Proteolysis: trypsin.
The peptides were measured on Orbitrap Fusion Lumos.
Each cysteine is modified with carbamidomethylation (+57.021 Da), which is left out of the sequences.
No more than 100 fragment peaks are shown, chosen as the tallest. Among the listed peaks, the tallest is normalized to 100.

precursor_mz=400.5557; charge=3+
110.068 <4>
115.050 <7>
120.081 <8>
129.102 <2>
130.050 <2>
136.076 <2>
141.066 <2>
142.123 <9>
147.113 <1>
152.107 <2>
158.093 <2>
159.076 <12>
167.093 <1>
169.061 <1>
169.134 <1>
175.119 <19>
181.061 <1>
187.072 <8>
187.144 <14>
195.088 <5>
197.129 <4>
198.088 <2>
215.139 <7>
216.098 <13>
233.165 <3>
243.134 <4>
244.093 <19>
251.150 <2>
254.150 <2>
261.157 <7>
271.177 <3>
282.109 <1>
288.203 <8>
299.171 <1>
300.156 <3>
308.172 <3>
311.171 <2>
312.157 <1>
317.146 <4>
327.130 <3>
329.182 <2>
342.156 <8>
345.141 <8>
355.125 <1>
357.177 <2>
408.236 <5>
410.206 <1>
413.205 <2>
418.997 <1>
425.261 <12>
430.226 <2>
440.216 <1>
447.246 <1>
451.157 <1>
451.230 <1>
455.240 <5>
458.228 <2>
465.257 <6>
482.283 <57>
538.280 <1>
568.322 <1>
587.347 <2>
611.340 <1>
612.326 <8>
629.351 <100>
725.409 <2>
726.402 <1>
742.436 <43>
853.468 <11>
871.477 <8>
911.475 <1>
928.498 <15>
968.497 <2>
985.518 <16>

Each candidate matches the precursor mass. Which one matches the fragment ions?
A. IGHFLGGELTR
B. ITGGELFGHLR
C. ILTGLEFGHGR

B, i.e. ITGGELFGHLR.

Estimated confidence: 99%
Marked peaks:
115.05 int GG
120.08 immonium F
141.07 int TG-H2O
158.09 y1-NH3
159.08 int TG
167.09 int GH-CO
169.06 int GE-H2O
175.12 y1
187.07 int GE
187.14 a2
195.09 int GH
197.13 b2-H2O
198.09 int TGG-H2O
215.14 b2
216.10 int TGG
243.13 int EL
244.09 int GGE
251.15 int HL
254.15 b3-H2O
271.18 y2-NH3
288.20 y2
300.16 int GEL
308.17 int GHL
311.17 b4-H2O
329.18 b4
342.16 int FGH
345.14 int TGGE
357.18 int GGEL
408.24 y3-NH3
425.26 y3
430.23 a5
440.22 b5-H2O
455.24 int LFGH
458.23 b5
465.26 y4-NH3
482.28 y4
612.33 y5-NH3
629.35 y5
725.41 y6-NH3
742.44 y6
853.47 y7-H2O
871.48 y7
911.48 y8-NH3
928.50 y8
968.50 y9-NH3
985.52 y9